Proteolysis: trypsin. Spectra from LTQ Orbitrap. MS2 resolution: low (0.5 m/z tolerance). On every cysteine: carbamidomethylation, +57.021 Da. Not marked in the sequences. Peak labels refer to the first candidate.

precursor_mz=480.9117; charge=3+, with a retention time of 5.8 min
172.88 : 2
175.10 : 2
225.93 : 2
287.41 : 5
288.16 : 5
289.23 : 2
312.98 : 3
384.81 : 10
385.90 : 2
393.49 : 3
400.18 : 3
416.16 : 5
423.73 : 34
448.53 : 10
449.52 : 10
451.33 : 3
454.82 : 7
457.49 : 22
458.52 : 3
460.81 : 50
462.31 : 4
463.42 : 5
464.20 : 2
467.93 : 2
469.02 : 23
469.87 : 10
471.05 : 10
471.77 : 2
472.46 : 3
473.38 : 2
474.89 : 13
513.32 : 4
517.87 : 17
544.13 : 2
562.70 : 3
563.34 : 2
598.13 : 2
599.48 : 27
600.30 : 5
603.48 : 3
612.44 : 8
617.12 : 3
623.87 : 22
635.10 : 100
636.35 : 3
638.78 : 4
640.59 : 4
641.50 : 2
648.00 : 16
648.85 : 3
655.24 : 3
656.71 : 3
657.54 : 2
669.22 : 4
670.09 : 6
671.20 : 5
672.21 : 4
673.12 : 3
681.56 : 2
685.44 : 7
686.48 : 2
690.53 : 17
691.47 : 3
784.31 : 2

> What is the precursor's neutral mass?
First m/z − 1.00728, then × 3: 1439.713 Da.

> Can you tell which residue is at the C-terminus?
Lysine (K)

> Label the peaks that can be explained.
416.16 y4
384.81 y8 2+
517.87 y10 2+
599.48 y11 2+
635.10 y12 2+
423.73 y12 3+
685.44 y13 2+
457.49 y13 3+
513.32 b10 2+
612.44 b12 2+
648.00 b13 2+
655.24 b6-H2O
474.89 p-H2O 3+

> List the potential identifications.
ATAYHESGHAVVAK
Confidence: 99%
Also possible: none in contention

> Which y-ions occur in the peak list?
y4, y8, y10, y11, y12 and y13.

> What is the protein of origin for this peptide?
ATP-dependent zinc metalloprotease FtsH (hflB, A0A7X2HMS8, Ralstonia pickettii), residues 412 to 425 (shared; other genes: 1).